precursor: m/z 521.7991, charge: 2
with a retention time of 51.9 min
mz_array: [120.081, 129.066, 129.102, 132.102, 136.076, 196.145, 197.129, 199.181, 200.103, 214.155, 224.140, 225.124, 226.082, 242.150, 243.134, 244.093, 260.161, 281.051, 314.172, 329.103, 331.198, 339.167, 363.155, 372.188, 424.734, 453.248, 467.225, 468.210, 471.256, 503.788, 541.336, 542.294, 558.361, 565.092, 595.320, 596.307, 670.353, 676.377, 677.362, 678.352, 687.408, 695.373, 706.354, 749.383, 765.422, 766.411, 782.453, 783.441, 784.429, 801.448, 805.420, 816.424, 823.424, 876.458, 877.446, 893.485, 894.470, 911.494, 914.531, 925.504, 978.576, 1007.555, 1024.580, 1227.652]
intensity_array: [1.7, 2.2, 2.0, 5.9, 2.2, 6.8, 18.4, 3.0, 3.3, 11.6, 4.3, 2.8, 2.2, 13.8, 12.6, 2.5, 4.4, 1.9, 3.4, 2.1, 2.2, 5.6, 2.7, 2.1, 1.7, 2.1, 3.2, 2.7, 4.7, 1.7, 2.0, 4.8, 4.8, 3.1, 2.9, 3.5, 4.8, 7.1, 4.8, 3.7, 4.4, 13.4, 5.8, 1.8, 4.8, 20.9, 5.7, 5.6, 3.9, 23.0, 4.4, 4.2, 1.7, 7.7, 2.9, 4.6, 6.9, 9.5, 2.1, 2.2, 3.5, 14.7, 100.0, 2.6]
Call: QLNEKVAQL
Match probability: 99%
Alternatives: nothing close
Mods: none; Elemental formula: C45H79N13O15; Monoisotopic mass: 1041.5819 Da; Precursor mass error: +1.7 ppm; Intensity explained: 45%; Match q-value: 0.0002; Protein match: Lanosterol 14-alpha demethylase (CYP51A1, Q16850); Protein positions: 224-232
Fragment assignments: 132.10 is y_1, 200.10 is internal AQ, 214.16 is a_2, 224.14 is b_2-H2O, 225.12 is b_2-NH3, 226.08 is internal NE-H2O, 242.15 is b_2, 243.13 is y_2-NH3, 244.09 is internal NE, 260.16 is y_2, 314.17 is y_3-NH3, 331.20 is y_3, 339.17 is b_3-NH3, 372.19 is internal NEK, 467.23 is b_4-H2O, 468.21 is b_4-NH3, 471.26 is internal NEKV, 541.34 is y_5-NH3, 558.36 is y_5, 595.32 is b_5-H2O, 596.31 is b_5-NH3, 687.41 is y_6, 695.37 is b_6-NH3, 765.42 is b_7-H2O, 766.41 is b_7-NH3, 783.44 is b_7, 801.45 is y_7, 893.49 is b_8-H2O, 894.47 is b_8-NH3, 911.49 is b_8, 914.53 is y_8

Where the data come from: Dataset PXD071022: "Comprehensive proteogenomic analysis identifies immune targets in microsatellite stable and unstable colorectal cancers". Organism(s): Homo sapiens. Frozen tumour tissue was homogenised and lysed in CHAPS. MHC I complexes were immunoprecipitated with W6/32, eluted with acid and peptides desalted on C18 stage tips. Runs used a nanoLC Aurora 25 cm C18 column with a 106 min gradient on an Orbitrap Ascend in DDA mode. Sample conditions: material: primary tumor tissue (colon); clinical group: colorectal adenocarcinoma; extract: HLA class I peptides (W6/32 immunoprecipitation). The peptides were measured without protease digestion. The spectra were recorded on Orbitrap Ascend.